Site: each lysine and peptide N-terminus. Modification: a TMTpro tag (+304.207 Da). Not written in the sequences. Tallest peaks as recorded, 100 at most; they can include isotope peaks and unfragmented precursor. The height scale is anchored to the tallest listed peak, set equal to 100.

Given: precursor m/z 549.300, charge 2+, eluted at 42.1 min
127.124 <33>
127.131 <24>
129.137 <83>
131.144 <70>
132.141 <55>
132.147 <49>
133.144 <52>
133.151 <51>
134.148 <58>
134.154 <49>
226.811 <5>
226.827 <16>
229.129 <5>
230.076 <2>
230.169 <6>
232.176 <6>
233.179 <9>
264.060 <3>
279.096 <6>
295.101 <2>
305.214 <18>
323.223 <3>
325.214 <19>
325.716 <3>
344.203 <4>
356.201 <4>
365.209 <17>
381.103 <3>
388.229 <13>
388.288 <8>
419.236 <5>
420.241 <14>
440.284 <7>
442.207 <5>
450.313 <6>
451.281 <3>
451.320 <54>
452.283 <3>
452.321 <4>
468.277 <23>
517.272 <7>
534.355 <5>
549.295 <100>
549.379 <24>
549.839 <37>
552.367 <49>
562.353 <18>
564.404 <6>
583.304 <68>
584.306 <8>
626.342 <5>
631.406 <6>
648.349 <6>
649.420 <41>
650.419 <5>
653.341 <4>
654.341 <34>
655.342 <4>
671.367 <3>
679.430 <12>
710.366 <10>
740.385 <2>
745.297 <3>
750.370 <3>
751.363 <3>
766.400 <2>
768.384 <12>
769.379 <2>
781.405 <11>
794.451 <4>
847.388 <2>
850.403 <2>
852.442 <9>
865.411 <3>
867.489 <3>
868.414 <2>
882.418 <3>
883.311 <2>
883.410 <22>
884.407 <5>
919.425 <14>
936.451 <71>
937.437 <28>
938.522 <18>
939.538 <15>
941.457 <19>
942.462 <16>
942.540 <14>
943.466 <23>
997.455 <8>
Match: FEEAAAR
Match confidence: 90%
Also possible: none in contention
Molecular formula: C42[13C]7H77N11[15N]2O15
Calculated monoisotopic mass: 1096.5838 Da
Bonds covered: 5 of 6
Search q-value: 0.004
Taxon: Bdellovibrio bacteriovorus
Neutral mass: 1096.585 Da
Order not shown by the fragments: A6-R7
Assigned peaks: 127.124: tag reporter; 127.131: tag reporter; 129.137: tag reporter; 131.144: tag reporter; 132.141: tag reporter; 132.147: tag reporter; 133.144: tag reporter; 133.151: tag reporter; 134.148: tag reporter; 134.154: tag reporter; 229.129: y2-NH3; 305.214: intact tag; 388.229: y4; 452.283: b1; 517.272: y5; 549.295: parent 2+; 710.366: b3; 781.405: b4; 852.442: b5

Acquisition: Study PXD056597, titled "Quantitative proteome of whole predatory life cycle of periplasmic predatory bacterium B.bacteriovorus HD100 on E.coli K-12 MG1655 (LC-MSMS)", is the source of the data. Sample from Bdellovibrio bacteriovorus HD100. Sample details: strain: HD100 and K-12 MG1655; material: cell pellet; genotype: wild type; medium: Ca/HEPES buffer. Digested with trypsin. The experiment used Orbitrap Fusion Lumos as its mass spectrometer.